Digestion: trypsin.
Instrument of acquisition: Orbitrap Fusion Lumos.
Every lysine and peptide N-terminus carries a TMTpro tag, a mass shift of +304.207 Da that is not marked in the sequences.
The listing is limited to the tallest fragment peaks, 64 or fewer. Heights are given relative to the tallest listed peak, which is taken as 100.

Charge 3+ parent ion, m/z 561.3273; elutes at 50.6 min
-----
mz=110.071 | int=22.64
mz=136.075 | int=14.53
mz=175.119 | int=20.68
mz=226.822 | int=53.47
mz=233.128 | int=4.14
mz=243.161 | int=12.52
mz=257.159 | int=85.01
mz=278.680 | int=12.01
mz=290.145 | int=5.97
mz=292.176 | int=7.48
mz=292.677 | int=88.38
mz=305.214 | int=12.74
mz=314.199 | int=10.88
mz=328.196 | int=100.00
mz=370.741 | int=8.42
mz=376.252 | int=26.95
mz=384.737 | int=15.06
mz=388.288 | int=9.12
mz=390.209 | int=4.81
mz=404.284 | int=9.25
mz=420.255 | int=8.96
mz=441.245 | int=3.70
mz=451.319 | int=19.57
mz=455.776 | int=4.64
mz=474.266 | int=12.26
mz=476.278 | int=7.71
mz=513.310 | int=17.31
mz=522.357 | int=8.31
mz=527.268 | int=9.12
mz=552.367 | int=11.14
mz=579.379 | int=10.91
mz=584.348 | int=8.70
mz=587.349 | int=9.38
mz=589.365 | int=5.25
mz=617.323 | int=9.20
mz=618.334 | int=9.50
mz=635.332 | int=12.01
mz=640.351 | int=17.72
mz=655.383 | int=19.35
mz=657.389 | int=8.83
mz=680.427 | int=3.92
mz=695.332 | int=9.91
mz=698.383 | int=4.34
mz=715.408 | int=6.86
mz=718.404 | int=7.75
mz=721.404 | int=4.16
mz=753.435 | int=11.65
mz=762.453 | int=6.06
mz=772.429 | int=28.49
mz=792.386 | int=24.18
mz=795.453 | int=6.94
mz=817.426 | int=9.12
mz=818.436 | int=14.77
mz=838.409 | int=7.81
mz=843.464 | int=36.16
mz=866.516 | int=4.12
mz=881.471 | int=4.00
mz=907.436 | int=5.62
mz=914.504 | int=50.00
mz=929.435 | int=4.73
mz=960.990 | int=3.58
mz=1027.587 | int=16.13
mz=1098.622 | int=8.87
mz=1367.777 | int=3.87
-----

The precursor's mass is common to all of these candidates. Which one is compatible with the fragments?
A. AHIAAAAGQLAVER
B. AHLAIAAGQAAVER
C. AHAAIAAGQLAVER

Answer: C
Per candidate, the matched b and y ions number 13 for A, 5 for B and 19 for C.

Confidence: 0.99
Ion assignments:
- 175.119: y1
- 474.266: y4
- 587.349: y5
- 715.408: y6
- 772.429: y7
- 843.464: y8
- 914.504: y9
- 1027.587: y10
- 1098.622: y11
- 376.252: b1
- 513.310: b2
- 257.159: b2 2+
- 584.348: b3
- 292.677: b3 2+
- 655.383: b4
- 328.196: b4 2+
- 384.737: b5 2+
- 420.255: b6 2+
- 455.776: b7 2+
- 698.383: y6-NH3
- 110.071: imm. H
- 305.214: tag ion
Apparently also in the isolation window: VENGNIILHTNR/3 at m/z 561.98, with y3 390.209, y4 527.268, y5 640.351, y6 753.435, b5 818.436, y7 866.516